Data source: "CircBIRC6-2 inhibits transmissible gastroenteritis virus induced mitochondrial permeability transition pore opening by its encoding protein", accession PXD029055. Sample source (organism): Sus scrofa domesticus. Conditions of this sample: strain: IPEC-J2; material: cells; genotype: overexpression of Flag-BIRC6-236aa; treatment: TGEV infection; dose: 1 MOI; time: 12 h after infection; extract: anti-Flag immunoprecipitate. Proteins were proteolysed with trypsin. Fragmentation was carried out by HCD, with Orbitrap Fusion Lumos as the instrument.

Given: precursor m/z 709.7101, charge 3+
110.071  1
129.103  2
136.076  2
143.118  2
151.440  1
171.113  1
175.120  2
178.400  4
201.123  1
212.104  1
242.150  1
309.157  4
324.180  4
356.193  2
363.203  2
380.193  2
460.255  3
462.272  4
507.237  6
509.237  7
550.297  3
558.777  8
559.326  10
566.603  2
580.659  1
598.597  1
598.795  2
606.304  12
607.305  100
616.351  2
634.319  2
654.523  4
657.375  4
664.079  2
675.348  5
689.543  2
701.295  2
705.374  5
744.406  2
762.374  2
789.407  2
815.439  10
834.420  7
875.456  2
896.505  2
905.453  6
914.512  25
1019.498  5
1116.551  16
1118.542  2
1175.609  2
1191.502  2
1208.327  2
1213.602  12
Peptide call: AVQGPPPPAVPPNAEVVAC[Carbamidomethyl]TR
Confidence: confident, 99%
Not ruled out: none close
Modified residues: carbamidomethylation on C19; Chemical formula: C93H151N27O28S; Error: +6.7 ppm; Bonds covered: 14 of 20; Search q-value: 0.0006; Observed mass: 2126.108 Da
Fragment assignments:
  607.305 y11++
  914.512 b10
  1116.551 y10
  606.304 y5
  1213.602 y11
  815.439 b9
  559.326 internal PPPPAV
  558.777 y10++
  509.237 internal PPNAE
  834.420 y7
  507.237 y4
  905.453 y8
  1019.498 y9
  705.374 y6
  462.272 internal PPPAV
  309.157 internal PPN
  550.297 b6
  460.255 internal PPPPA
  744.406 b8
  598.795 y11-NH3++
  356.193 b4
  789.407 y15++
  143.118 a2
  363.203 internal PPPA
  896.505 b10-H2O
  175.120 y1
  380.193 internal QGPP
  171.113 b2
  212.104 internal PN